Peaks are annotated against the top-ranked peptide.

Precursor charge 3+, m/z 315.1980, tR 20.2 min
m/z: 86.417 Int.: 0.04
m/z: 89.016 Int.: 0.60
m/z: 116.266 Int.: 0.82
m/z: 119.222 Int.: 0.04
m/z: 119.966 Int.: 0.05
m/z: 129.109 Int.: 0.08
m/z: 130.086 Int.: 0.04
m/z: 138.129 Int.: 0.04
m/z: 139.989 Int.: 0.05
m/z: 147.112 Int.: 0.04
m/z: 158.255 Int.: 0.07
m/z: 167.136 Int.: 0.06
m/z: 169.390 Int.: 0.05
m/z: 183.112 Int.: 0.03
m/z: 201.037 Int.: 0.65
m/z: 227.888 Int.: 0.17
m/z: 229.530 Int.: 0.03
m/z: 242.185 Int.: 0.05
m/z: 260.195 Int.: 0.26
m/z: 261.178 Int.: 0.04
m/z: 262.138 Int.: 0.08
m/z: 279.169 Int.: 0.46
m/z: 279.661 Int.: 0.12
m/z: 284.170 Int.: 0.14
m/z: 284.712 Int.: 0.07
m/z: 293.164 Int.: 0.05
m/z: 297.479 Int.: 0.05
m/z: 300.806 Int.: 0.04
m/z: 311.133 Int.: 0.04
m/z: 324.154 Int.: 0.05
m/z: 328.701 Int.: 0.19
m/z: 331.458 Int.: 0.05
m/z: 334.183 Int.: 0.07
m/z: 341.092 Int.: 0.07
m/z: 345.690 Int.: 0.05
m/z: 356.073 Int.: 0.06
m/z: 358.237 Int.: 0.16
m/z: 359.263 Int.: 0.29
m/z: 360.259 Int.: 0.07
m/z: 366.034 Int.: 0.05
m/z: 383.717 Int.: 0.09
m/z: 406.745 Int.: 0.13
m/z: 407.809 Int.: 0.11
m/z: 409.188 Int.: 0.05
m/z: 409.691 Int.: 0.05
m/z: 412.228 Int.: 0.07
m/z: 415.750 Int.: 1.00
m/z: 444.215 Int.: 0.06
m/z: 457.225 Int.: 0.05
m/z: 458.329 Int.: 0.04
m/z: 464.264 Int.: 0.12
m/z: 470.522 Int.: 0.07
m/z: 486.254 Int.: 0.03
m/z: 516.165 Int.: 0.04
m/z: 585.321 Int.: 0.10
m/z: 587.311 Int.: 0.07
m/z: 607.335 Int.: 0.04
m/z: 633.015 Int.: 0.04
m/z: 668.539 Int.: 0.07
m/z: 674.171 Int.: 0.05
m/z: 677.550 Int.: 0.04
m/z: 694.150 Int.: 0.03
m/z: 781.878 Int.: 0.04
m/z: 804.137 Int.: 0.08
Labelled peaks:
147.112 y1 +K
260.195 y2 +I
359.263 y3 +V
458.329 y4 +V
358.237 y6²⁺ +KE
415.750 y7²⁺ +D
486.254 b4
585.321 b5 +V
293.164 b5²⁺
130.086 y1-NH3
242.185 y2-H2O
406.745 y7-H2O²⁺
334.183 b6-NH3²⁺
Best hit: LDKEVVIK
Confidence in the match: secure, 99%
Calculated monoisotopic mass: 942.5750 Da
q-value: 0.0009
Order not shown by the fragments: K3-E4

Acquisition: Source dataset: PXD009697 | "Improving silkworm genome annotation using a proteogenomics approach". Biological source: Bombyx mori. The digestion used trypsin. Instrument = LTQ Orbitrap.